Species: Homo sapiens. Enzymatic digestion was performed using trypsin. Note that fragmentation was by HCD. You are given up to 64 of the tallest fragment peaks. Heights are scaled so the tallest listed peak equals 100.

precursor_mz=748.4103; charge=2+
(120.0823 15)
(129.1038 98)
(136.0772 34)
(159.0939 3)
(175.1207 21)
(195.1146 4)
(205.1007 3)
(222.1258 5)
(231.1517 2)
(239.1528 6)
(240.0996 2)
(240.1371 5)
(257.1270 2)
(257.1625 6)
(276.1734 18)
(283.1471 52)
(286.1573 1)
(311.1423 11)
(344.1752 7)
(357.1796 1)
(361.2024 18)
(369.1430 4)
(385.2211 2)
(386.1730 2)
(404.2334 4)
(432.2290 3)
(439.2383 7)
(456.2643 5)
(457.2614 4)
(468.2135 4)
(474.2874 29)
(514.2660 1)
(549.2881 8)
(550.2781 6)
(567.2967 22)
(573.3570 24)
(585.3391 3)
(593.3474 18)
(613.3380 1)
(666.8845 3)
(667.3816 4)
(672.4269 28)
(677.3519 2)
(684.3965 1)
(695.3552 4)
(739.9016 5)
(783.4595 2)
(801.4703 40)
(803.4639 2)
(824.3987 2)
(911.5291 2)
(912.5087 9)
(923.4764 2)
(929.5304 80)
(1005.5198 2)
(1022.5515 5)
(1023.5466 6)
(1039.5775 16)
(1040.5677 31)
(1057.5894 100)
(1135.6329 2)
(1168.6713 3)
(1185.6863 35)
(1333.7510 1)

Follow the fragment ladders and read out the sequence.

The precursor ion (m/z 748.4103, charge 2+) has a neutral mass of 1494.806 Da.

y ions read from the C-terminal end; the starting point is water plus a proton (19.018):
y1 175.1207: +156.1029 = R
y2 361.2024: +186.0817 = W
y3 474.2874: +113.0850 = L/I
y4 573.3570: +99.0696 = V
y5 672.4269: +99.0699 = V
y6 801.4703: +129.0434 = E
y7 929.5304: +128.0601 = Q
y8 1057.5894: +128.0590 = Q
y9 1185.6863: +128.0969 = K
Intact peptide (MH+) less the final y ion: 310.13 = possibly F + Y

Take a proton (1.007) as the start and read the b series from the N-terminus:
b2 311.1423: +310.1350 = possibly F + Y
b3 439.2383: +128.0960 = K
b4 567.2967: +128.0584 = Q
b5 695.3552: +128.0585 = Q
b6 824.3987: +129.0435 = E
b7 923.4764: +99.0777 = V
b9 1135.6329: +212.1565 = possibly L/I + V
The gap from the last b ion to the whole peptide (MH+, less water) is 342.17, which corresponds to possibly R + W

Together the steps give <310.1350>KQQEVVLWR, with each open stretch written as its mass. L stands for leucine or isoleucine, which have the same mass.

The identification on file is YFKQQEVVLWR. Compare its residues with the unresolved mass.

Gap 310.1350 -> YF (310.132)
Its calculated mass is 1494.798 Da, and the precursor gives 1494.806.

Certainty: firm, 99%
Assignments: 120.0823 -> imm F, 136.0772 -> imm Y, 159.0939 -> imm W, 175.1207 -> y1, 257.1270 -> internal QQ, 257.1625 -> internal KQ, 276.1734 -> internal FK, 283.1471 -> a2, 311.1423 -> b2, 344.1752 -> y2-NH3, 357.1796 -> internal QEV, 361.2024 -> y2, 385.2211 -> internal KQQ, 386.1730 -> internal QQE, 404.2334 -> internal FKQ, 439.2383 -> b3, 456.2643 -> y7-H2O^2+, 457.2614 -> y3-NH3, 474.2874 -> y3, 514.2660 -> internal KQQE, 549.2881 -> b4-H2O, 567.2967 -> b4, 573.3570 -> y4, 593.3474 -> y9^2+, 666.8845 -> y10^2+, 667.3816 -> y10^2+ iso1, 672.4269 -> y5, 677.3519 -> b5-H2O, 695.3552 -> b5, 739.9016 -> prec-NH3^2+, 783.4595 -> y6-H2O, 801.4703 -> y6, 824.3987 -> b6, 912.5087 -> y7-NH3, 923.4764 -> b7, 929.5304 -> y7, 1005.5198 -> b8-NH3, 1039.5775 -> y8-H2O, 1040.5677 -> y8-NH3, 1057.5894 -> y8, 1135.6329 -> b9, 1185.6863 -> y9